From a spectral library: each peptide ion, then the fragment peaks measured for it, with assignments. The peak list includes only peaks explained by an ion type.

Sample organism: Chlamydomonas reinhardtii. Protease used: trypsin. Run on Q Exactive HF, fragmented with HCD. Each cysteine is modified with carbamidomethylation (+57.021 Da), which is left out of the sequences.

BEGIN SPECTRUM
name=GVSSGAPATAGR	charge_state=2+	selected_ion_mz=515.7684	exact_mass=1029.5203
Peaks
101.072	4 int GA-CO
129.066	5 int GA
129.102	100 a(2)
145.097	12 int AT-CO
147.077	6 int SS-CO
157.061	5 int SS-H2O
157.097	31 b(2)
169.097	5 int AP
173.092	11 int AT
175.072	5 int SS
175.119	14 y(1)
214.082	15 int SSG-H2O
216.098	4 int SGA
226.119	11 b(3)-H2O
232.093	15 int SSG
232.140	3 y(2)
244.129	12 b(3)
270.147	4 int PAT
277.656	4 y(6)-H2O(2+)
286.661	25 y(6)(2+)
303.131	6 int SSGA
313.153	4 b(4)-H2O
404.225	6 y(4)
441.210	3 b(6)-H2O
475.262	5 y(5)
555.293	5 y(6)-NH3
572.315	99 y(6)
643.353	10 y(7)
700.374	28 y(8)
787.408	22 y(9)
838.410	3 b(11)-H2O
874.437	34 y(10)
END SPECTRUM
Match probability: 99%

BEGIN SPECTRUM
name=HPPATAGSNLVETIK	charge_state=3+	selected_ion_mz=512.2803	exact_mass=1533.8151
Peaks
110.072	92 H immonium
129.102	49 y(1)-H2O
130.086	27 y(1)-NH3
141.102	10 int PA-CO
145.061	8 int GS
147.113	65 y(1)
169.097	11 int PA
173.092	8 int AT
201.123	14 int VE-CO
202.082	15 int SN
229.119	19 int VE
235.119	50 b(2)
243.627	15 b(5)-H2O(2+)
260.197	27 y(2)
270.144	8 int PAT
279.145	32 b(6)-H2O(2+)
288.150	12 b(6)(2+)
312.156	17 int VET-H2O
314.161	24 b(3)-H2O
330.166	28 int VET
361.244	41 y(3)
367.197	12 int PPAT
403.209	23 b(4)
472.275	29 y(4)-H2O
486.246	54 b(5)-H2O
490.287	74 y(4)
504.257	33 b(5)
557.283	16 b(6)-H2O
575.292	29 b(6)
589.356	100 y(5)
614.301	12 b(7)-H2O
632.318	34 b(7)
701.336	15 b(8)-H2O
702.443	26 y(6)
719.340	12 b(8)
815.381	19 b(9)-H2O
833.389	38 b(9)
END SPECTRUM
Match probability: 99%